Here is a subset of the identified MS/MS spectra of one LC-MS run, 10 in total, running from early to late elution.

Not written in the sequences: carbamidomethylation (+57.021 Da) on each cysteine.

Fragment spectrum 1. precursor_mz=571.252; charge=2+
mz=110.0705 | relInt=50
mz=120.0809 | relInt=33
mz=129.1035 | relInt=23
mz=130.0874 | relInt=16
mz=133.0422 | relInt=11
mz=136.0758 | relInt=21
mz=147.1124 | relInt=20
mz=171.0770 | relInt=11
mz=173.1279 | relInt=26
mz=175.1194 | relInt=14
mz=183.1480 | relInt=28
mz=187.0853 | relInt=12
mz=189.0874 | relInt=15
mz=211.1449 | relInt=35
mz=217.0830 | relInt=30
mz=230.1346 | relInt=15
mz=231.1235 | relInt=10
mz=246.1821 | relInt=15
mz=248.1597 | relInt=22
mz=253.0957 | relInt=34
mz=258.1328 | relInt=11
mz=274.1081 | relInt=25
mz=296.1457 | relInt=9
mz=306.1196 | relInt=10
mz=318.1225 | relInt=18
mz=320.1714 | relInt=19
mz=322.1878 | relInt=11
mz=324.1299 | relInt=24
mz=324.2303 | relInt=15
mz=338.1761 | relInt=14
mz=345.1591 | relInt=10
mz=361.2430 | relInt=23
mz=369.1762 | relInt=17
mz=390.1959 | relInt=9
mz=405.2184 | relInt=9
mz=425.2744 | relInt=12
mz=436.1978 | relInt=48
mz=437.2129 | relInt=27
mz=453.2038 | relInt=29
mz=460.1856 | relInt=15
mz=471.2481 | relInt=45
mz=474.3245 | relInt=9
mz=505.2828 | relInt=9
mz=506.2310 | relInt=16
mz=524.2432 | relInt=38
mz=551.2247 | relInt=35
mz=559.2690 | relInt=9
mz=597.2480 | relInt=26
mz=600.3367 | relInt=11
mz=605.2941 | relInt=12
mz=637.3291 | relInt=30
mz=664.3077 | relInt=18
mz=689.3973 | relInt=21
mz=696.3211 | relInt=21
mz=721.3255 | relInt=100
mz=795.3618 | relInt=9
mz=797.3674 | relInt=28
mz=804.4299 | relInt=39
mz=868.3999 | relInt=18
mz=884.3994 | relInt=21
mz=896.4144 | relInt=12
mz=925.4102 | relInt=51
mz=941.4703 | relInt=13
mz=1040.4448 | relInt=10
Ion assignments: 120.08 -> imm F | 133.04 -> imm C(cam) | 175.12 -> y1+ | 189.09 -> a2+ | 217.08 -> b2+ | 274.11 -> b3+ | 318.12 -> y2-NH3+ | 436.20 -> y3+ | 460.19 -> b5-H2O+ | 551.22 -> y4+ | 664.31 -> y5+ | 721.33 -> y6+ | 868.40 -> y7+ | 925.41 -> y8+ | 1040.44 -> y9+
Shortlist:
* TDGFGLDTCR - 99%
Elemental formula: C46H72N14O18S
Monoisotopic mass: 1140.4870 Da
Share of listed intensity explained: 32%
Source protein: Calpain small subunit 1 (CAPNS1, P06813)

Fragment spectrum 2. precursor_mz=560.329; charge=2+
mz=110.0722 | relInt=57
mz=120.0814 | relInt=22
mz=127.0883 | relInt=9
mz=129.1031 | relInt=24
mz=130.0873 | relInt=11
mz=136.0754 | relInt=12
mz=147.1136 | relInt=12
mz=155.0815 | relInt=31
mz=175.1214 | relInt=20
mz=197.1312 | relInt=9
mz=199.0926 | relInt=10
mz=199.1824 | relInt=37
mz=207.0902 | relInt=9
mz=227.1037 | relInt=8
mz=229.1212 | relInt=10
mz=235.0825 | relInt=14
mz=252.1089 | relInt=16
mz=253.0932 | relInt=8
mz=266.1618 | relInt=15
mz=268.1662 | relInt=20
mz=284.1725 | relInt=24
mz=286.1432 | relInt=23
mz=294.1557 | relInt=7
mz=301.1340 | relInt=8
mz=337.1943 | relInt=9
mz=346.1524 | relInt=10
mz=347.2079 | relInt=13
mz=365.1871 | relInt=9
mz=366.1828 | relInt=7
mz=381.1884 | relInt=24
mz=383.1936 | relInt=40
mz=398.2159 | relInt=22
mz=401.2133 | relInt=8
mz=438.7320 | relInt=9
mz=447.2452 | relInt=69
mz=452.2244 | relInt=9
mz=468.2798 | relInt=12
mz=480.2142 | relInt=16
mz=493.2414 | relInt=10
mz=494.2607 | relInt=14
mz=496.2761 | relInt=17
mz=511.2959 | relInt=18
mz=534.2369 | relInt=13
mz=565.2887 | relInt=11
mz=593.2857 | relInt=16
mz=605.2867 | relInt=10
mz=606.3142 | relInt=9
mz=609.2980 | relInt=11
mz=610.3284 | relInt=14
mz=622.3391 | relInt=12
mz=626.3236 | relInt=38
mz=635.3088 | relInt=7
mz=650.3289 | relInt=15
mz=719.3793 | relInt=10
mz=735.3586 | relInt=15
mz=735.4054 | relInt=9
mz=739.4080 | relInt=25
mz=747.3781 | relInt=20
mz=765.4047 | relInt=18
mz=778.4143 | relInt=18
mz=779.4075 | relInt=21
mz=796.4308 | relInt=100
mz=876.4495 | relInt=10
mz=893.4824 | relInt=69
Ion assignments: 110.07 -> imm H | 129.10 -> y1-H2O+ | 130.09 -> y1-NH3+ | 147.11 -> y1+ | 155.08 -> internal-PG | 199.18 -> a2+ | 252.11 -> internal-NH | 266.16 -> y2-H2O+ | 268.17 -> internal-LPG | 284.17 -> y2+ | 381.19 -> y3-NH3+ | 383.19 -> internal-PGID | 398.22 -> y3+ | 438.73 -> y8-NH3++ | 447.25 -> y8++ | 496.28 -> internal-PGIDL | 511.30 -> y4+ | 609.30 -> y5-NH3+ | 626.32 -> y5+ | 739.41 -> y6+ | 778.41 -> y7-H2O+ | 779.41 -> y7-NH3+ | 796.43 -> y7+ | 876.45 -> y8-NH3+ | 893.48 -> y8+
Shortlist:
* LLPGIDLNHK - 99%
Elemental formula: C51H86N14O14
Monoisotopic mass: 1118.6448 Da
Share of listed intensity explained: 61%
Source protein: Neprilysin (MME, P08049)

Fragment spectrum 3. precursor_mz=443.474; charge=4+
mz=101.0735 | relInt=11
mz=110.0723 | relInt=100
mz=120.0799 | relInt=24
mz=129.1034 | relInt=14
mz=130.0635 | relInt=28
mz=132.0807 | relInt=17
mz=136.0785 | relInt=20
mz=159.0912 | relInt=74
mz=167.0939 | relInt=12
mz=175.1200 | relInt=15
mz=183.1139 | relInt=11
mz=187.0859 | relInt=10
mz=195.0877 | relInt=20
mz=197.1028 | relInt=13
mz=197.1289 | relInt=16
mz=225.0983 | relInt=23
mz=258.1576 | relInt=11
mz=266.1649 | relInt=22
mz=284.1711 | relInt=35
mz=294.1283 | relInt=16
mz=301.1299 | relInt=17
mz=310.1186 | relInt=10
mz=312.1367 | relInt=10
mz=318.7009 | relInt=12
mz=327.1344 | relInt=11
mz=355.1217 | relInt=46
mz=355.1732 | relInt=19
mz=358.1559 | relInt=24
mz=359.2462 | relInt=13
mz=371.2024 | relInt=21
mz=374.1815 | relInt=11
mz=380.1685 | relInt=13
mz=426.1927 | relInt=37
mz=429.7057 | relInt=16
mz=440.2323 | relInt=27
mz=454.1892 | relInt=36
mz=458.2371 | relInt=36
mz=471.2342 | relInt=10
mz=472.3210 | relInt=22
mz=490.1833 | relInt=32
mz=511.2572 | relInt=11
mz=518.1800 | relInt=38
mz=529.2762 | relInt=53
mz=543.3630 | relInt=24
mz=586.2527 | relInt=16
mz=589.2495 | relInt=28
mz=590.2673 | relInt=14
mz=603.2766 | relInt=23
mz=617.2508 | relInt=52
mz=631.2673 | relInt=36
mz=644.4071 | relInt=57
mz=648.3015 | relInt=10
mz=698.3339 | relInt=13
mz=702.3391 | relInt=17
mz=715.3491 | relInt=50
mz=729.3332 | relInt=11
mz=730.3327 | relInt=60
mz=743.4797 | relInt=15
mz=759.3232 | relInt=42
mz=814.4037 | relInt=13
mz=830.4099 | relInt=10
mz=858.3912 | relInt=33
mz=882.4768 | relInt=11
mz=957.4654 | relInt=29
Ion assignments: 110.07 -> imm H | 129.10 -> y1-H2O+ | 136.08 -> imm Y | 159.09 -> imm W | 167.09 -> internal-GH-CO | 195.09 -> internal-GH | 197.10 -> internal-SH-CO | 225.10 -> internal-SH | 284.17 -> y2+ | 301.13 -> internal-HY | 355.12 -> internal-CGH | 371.20 -> y3+ | 426.19 -> a4+ | 429.71 -> b7++ | 440.23 -> y4-H2O+ | 454.19 -> b4+ | 458.24 -> y4+ | 471.23 -> internal-GHYI | 511.26 -> y5-H2O+ | 518.18 -> internal-CGHY | 529.28 -> y5+ | 617.25 -> b5+ | 698.33 -> y6-NH3+ | 702.34 -> a6+ | 715.35 -> y6+ | 730.33 -> b6+ | 858.39 -> b7+ | 957.47 -> b8+
Shortlist:
* VCGHYIQVVWASSHK - 99%
Elemental formula: C80H119N23O21S
Monoisotopic mass: 1769.8672 Da
Share of listed intensity explained: 58%
Source protein: SCP domain-containing protein (LOC100355031, A0A5F9CX95)
Probably mixed in: AAVTALLAR/2 at m/z 443.28, with 175.12 -> y1+ | 472.32 -> y4+ | 543.36 -> y5+ | 644.41 -> y6+ | 743.48 -> y7+

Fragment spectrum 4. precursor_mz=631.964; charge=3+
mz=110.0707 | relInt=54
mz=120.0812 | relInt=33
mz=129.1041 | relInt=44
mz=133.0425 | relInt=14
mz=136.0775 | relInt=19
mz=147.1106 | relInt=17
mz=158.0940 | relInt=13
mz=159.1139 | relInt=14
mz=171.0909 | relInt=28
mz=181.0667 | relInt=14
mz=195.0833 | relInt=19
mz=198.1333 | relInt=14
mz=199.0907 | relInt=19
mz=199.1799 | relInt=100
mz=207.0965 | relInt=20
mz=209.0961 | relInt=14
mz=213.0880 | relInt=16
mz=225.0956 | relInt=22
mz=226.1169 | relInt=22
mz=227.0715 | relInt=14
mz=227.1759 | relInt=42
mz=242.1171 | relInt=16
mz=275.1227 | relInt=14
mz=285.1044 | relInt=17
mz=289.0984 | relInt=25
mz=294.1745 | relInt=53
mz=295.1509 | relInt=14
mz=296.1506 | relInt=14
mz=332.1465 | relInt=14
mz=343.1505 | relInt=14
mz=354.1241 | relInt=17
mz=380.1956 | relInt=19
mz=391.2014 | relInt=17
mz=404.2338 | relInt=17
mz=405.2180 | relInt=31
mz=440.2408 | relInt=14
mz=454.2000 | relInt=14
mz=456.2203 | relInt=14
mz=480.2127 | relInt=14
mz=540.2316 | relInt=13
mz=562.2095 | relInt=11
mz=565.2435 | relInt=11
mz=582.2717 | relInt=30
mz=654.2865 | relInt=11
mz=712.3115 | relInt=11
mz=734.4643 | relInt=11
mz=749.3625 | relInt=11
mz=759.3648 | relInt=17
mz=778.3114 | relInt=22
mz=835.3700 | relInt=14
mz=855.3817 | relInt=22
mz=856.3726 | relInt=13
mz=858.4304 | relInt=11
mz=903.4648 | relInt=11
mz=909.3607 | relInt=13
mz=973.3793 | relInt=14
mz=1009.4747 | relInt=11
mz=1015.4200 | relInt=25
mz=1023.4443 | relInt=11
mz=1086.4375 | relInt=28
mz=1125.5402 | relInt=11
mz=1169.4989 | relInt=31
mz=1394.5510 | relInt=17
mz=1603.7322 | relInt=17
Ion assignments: 110.07 -> imm H | 120.08 -> imm F | 133.04 -> imm C(cam) | 147.11 -> y1+ | 199.18 -> a2+ | 227.18 -> b2+ | 405.22 -> y3-NH3+ | 440.24 -> b8++ | 562.21 -> internal-CLCQ | 565.24 -> y4-NH3+ | 582.27 -> y4+ | 855.38 -> y6+ | 1015.42 -> y7+ | 1086.44 -> y8+
Shortlist:
* LILPSHM[+15.9949]ACCLCQFK - 90%
Elemental formula: C81H132N22O22S4
Monoisotopic mass: 1892.8769 Da
Share of listed intensity explained: 34%

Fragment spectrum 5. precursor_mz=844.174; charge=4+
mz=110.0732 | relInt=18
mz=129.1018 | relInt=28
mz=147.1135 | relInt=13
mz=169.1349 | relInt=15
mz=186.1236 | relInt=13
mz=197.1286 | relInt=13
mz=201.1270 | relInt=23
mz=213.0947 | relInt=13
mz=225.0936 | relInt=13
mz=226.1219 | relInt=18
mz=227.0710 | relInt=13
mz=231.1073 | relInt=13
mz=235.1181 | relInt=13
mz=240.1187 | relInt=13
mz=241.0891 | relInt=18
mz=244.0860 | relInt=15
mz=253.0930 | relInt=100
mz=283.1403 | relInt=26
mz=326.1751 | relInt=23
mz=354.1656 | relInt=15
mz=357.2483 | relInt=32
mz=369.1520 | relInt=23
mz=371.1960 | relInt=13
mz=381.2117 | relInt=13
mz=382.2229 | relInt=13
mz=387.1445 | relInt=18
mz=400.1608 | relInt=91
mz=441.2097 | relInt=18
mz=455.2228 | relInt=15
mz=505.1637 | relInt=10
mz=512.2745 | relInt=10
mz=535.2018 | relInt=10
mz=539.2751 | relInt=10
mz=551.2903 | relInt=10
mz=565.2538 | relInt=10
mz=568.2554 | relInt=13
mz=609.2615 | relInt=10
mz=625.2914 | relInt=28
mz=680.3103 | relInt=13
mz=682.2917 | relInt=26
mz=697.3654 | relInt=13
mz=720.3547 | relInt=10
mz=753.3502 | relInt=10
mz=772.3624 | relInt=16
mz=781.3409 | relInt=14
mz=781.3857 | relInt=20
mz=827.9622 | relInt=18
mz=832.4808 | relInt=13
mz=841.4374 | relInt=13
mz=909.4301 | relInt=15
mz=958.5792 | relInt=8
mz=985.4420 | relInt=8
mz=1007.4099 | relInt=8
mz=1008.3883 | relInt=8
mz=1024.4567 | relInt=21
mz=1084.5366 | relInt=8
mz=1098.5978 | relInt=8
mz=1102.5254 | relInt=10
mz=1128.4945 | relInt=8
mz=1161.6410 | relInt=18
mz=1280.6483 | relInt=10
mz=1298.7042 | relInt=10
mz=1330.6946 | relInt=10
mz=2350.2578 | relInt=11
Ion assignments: 110.07 -> imm H | 129.10 -> y1-H2O+ | 147.11 -> y1+ | 253.09 -> b2+ | 283.14 -> internal-PAN | 326.18 -> internal-PVE | 357.25 -> y3+ | 371.20 -> internal-EQI | 400.16 -> b3+ | 455.22 -> b8++ | 568.26 -> b5+ | 682.29 -> b6+ | 720.35 -> b19+++ | 827.96 -> y15++ | 909.43 -> b8+ | 1007.41 -> b9-NH3+ | 1024.46 -> b9+ | 1330.69 -> y12+ | 2350.26 -> y21+
Shortlist:
* DHFPANVQDPVEEQIPVKDQEGSKDLTPLK - 90%
Elemental formula: C148H233N39O51
Monoisotopic mass: 3372.6838 Da
Share of listed intensity explained: 45%
Source protein: Uncharacterized protein (U3KPB9)

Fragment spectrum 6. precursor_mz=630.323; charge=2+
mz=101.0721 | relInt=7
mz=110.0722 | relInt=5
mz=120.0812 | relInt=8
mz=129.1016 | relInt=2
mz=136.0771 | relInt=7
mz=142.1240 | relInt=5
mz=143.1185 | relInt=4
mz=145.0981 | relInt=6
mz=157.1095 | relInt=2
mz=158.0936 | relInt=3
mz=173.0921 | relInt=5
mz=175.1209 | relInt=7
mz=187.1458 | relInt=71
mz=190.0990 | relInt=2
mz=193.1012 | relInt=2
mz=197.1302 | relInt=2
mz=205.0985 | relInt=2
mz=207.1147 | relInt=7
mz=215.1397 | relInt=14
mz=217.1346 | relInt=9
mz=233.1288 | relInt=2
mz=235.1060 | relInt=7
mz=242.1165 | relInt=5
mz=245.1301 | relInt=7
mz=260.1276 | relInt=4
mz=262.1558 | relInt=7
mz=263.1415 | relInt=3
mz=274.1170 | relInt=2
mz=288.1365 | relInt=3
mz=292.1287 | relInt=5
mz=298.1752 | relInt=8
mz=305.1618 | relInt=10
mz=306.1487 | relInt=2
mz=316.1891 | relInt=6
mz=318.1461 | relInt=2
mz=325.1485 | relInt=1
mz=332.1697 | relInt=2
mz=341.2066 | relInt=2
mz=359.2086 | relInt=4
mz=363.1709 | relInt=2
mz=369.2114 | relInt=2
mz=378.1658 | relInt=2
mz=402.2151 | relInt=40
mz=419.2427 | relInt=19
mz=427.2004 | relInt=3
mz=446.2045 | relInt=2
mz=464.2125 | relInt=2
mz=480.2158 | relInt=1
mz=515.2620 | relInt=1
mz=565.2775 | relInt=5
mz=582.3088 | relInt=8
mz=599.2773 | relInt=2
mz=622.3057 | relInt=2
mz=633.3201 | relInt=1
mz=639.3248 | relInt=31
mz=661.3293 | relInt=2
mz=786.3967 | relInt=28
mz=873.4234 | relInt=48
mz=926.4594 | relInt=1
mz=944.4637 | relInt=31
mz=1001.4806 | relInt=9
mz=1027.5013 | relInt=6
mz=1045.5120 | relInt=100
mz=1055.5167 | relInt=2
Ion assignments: 120.08 -> imm F | 136.08 -> imm Y | 145.10 -> internal-TA-CO | 157.11 -> y1-H2O+ | 158.09 -> y1-NH3+ | 173.09 -> internal-TA | 175.12 -> y1+ | 187.15 -> a2+ | 197.13 -> b2-H2O+ | 205.10 -> internal-FG | 215.14 -> b2+ | 217.13 -> internal-PF-CO | 242.12 -> internal-TAS-H2O | 245.13 -> internal-PF | 260.13 -> internal-TAS | 274.12 -> internal-SFG-H2O | 288.14 -> internal-ASF-H2O | 292.13 -> internal-SFG | 298.18 -> b3-H2O+ | 305.16 -> y2-NH3+ | 306.15 -> internal-ASF | 316.19 -> b3+ | 318.15 -> internal-GYP | 369.21 -> b4-H2O+ | 402.22 -> y3-NH3+ | 419.24 -> y3+ | 565.28 -> y4-NH3+ | 582.31 -> y4+ | 622.31 -> y5-NH3+ | 639.32 -> y5+ | 786.40 -> y6+ | 873.42 -> y7+ | 926.46 -> y8-H2O+ | 944.46 -> y8+ | 1027.50 -> y9-H2O+ | 1045.51 -> y9+
Shortlist:
* TITASFGYPFR - 99%
Elemental formula: C60H86N14O16
Monoisotopic mass: 1258.6346 Da
Share of listed intensity explained: 85%

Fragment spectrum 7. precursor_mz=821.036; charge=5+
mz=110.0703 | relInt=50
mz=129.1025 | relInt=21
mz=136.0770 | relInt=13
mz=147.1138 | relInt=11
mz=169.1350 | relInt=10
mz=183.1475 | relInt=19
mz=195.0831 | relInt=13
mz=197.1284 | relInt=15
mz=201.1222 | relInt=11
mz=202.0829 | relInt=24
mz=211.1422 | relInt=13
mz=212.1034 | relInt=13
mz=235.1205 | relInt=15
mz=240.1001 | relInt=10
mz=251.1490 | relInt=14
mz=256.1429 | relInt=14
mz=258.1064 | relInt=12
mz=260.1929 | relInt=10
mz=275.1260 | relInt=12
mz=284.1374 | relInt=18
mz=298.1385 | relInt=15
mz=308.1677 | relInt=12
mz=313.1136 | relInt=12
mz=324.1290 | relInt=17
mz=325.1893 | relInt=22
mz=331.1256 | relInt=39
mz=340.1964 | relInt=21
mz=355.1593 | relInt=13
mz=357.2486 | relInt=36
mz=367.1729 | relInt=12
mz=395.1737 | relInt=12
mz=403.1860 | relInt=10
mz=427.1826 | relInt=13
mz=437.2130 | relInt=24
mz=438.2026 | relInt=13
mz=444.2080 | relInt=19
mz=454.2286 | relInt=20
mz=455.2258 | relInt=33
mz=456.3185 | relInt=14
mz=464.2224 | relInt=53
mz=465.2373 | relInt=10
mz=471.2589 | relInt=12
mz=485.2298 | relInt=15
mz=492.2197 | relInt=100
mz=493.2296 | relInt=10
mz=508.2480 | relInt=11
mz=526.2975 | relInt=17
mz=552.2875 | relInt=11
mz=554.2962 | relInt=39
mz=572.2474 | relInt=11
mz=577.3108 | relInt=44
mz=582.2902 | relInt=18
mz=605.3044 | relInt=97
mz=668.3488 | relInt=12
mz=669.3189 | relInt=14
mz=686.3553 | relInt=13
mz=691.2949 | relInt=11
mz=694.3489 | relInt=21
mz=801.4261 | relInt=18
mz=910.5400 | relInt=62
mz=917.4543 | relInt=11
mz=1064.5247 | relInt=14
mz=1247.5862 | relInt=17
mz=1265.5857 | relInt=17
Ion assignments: 110.07 -> imm H | 129.10 -> y1-H2O+ | 147.11 -> y1+ | 202.08 -> b2+ | 240.10 -> internal-AEG-H2O | 258.11 -> internal-AEG | 260.19 -> y2+ | 298.14 -> internal-PAE | 313.11 -> b3-H2O+ | 324.13 -> internal-EGH | 325.19 -> internal-PVQ | 331.13 -> b3+ | 340.20 -> internal-PNK | 355.16 -> internal-PAEG | 357.25 -> y3+ | 427.18 -> b4-NH3+ | 437.21 -> internal-EGHI | 444.21 -> b4+ | 454.23 -> internal-PVQE | 455.23 -> internal-PNKD | 456.32 -> y4+ | 492.22 -> internal-PAEGH | 554.30 -> internal-PNKDV | 572.25 -> internal-PWSNS | 582.29 -> internal-PVQEQ | 605.30 -> internal-PAEGHI | 669.32 -> internal-PVQEQS | 694.35 -> b6+ | 910.54 -> y8+ | 1064.52 -> b9+ | 1247.59 -> b11-H2O+ | 1265.59 -> b11+
Shortlist:
* NSELIHPWSNSIISVPAEGHIPVQEQSQIPNKDVPLK - 90%
Elemental formula: C183H290N50O57
Monoisotopic mass: 4100.1331 Da
Share of listed intensity explained: 63%

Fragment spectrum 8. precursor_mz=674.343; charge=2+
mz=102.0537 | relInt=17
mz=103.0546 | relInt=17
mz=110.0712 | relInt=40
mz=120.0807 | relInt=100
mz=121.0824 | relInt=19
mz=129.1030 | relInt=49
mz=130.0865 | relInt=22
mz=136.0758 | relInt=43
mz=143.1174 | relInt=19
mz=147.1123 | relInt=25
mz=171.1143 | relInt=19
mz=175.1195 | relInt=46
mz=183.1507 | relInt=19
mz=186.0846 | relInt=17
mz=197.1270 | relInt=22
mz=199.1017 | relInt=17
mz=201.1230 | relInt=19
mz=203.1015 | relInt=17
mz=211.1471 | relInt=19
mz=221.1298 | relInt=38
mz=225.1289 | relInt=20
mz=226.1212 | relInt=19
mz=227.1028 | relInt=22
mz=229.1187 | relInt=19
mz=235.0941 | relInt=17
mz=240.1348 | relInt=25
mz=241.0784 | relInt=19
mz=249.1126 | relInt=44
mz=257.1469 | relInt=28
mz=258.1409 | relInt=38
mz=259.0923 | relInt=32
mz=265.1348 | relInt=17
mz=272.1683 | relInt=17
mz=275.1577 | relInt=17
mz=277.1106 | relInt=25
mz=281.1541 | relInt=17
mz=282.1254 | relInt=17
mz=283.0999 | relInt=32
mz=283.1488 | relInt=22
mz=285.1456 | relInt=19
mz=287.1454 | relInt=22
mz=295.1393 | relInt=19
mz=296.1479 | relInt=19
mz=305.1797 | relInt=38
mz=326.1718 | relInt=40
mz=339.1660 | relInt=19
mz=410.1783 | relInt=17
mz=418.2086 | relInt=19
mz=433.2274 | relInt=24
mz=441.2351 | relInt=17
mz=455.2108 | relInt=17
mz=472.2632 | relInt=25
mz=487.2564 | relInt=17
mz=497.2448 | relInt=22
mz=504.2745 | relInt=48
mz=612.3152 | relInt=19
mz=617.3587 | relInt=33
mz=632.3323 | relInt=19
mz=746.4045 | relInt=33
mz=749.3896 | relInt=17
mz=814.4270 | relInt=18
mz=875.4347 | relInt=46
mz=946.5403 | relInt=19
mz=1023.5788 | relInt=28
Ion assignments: 102.05 -> imm E | 120.08 -> imm F | 121.08 -> imm F 13C | 129.10 -> y1-H2O+ | 130.09 -> y1-NH3+ | 147.11 -> y1+ | 197.13 -> a2+ | 201.12 -> y2-NH3+ | 305.18 -> y3+ | 326.17 -> b3+ | 487.26 -> y5-NH3+ | 504.27 -> y5+ | 617.36 -> y6+ | 746.40 -> y7+ | 875.43 -> y8+
Shortlist:
* [-17.0265]-QLTFEEIAQSAK - 99%
Elemental formula: C60H94N14O21
Monoisotopic mass: 1346.6718 Da
Share of listed intensity explained: 32%

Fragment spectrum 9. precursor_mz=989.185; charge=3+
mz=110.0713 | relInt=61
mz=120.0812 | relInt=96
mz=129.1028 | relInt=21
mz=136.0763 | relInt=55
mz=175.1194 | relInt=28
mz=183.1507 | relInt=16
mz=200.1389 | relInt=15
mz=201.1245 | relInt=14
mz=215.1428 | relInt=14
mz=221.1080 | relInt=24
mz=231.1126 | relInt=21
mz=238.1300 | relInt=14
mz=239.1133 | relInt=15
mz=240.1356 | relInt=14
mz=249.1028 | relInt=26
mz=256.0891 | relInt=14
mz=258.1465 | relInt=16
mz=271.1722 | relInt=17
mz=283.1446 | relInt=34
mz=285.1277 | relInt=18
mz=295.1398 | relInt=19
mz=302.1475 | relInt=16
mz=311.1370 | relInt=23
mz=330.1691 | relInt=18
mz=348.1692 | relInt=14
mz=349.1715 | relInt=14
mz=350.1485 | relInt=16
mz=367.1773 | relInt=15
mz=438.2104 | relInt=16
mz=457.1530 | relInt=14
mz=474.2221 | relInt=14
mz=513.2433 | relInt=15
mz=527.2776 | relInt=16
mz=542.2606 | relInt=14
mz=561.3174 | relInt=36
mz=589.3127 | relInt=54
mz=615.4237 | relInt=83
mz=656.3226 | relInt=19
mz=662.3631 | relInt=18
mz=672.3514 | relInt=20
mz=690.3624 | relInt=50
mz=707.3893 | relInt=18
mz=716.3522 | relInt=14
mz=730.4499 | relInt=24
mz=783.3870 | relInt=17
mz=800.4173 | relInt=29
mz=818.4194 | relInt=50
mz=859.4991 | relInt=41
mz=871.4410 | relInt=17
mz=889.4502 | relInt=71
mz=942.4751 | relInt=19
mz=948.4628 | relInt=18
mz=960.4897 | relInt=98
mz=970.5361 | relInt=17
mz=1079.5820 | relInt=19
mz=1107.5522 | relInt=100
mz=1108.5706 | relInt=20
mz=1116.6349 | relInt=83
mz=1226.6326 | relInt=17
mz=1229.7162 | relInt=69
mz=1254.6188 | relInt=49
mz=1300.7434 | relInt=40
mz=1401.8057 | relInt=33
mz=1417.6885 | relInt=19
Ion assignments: 110.07 -> imm H | 120.08 -> imm F | 136.08 -> imm Y | 175.12 -> y1+ | 239.11 -> internal-HT | 240.14 -> internal-KE-H2O | 258.15 -> internal-KE | 271.17 -> y2-NH3+ | 330.17 -> internal-DTL | 367.18 -> internal-QHT | 438.21 -> internal-HTQA | 561.32 -> a5+ | 589.31 -> b5+ | 615.42 -> y5+ | 662.36 -> a6+ | 672.35 -> b6-H2O+ | 690.36 -> b6+ | 730.45 -> y6+ | 800.42 -> b7-H2O+ | 818.42 -> b7+ | 859.50 -> y7+ | 871.44 -> b8-H2O+ | 889.45 -> b8+ | 942.48 -> b9-H2O+ | 960.49 -> b9+ | 970.54 -> y8-H2O+ | 1107.55 -> b10+ | 1116.63 -> y9+ | 1226.63 -> a11+ | 1229.72 -> y10+ | 1254.62 -> b11+ | 1300.74 -> y11+ | 1401.81 -> y12+ | 1417.69 -> b12+
Shortlist:
* [-17.0265]-QLVQHTQAAFFYFTAIKEEDTLLLR - 99%
Elemental formula: C139H209N33O39
Monoisotopic mass: 2964.5385 Da
Share of listed intensity explained: 72%
Source protein: Alpha-1-acid glycoprotein (ORM1, P25227)

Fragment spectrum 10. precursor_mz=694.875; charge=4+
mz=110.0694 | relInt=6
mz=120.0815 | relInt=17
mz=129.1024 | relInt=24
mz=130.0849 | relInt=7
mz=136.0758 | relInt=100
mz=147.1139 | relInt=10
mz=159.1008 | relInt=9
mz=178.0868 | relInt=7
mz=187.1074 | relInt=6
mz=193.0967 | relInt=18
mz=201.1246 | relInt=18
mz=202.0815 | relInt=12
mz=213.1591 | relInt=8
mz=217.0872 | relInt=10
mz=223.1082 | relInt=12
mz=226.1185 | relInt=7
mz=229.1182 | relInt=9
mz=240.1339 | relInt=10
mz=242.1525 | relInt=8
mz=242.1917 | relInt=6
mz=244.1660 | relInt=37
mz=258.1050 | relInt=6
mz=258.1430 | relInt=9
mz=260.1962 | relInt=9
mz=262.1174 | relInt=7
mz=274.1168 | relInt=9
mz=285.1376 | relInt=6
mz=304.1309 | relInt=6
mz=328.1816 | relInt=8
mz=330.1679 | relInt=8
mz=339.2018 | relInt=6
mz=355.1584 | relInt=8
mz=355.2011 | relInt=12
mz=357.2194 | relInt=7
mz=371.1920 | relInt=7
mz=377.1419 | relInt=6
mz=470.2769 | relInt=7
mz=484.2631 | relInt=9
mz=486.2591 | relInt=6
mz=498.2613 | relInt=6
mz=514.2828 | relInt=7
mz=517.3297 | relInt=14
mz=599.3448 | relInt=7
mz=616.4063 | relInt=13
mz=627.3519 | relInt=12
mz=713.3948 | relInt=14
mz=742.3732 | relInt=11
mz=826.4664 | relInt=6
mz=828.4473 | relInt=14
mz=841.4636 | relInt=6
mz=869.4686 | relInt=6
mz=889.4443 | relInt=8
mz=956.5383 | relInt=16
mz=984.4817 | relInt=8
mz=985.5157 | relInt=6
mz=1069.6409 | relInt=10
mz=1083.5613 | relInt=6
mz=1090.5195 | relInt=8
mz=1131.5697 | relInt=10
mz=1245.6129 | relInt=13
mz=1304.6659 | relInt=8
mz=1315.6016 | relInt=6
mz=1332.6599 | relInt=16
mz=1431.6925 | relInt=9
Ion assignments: 120.08 -> imm F | 129.10 -> y1-H2O+ | 130.08 -> y1-NH3+ | 136.08 -> imm Y | 147.11 -> y1+ | 187.11 -> y3++ | 223.11 -> a2+ | 244.17 -> y2+ | 355.20 -> y3-H2O+ | 357.22 -> y6++ | 371.19 -> internal-LQE | 828.45 -> y7+ | 956.54 -> y8+ | 1069.64 -> y9+
Shortlist:
* YSNFDILRDELEVILKDVLQEPK - 90%
Elemental formula: C126H202N30O40
Monoisotopic mass: 2775.4695 Da
Share of listed intensity explained: 39%
Source protein: Neprilysin (MME, P08049)

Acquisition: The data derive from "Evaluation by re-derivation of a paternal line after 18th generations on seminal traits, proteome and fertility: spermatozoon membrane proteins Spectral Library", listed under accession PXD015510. Species: Oryctolagus cuniculus cuniculus. The study asks whether 18 generations of selection for daily growth in a paternal rabbit line changed seminal traits, seminal plasma and sperm proteome, and fertility, comparing two groups re-derived from vitrified embryos. This dataset is the spectral library for spermatozoon membrane proteins, built from a pool of all membrane samples. Pooled sperm membrane protein extracts resolved by 1D SDS-PAGE, 5 gel slices in-gel trypsin digested; nanoLC C18 30-min gradient on TripleTOF 5600, data-dependent acquisition for SWATH spectral library. Conditions of this sample: strain: paternal line R; material: spermatozoa. Protein cleavage by trypsin. What were the spectra measured on? TripleTOF 5600.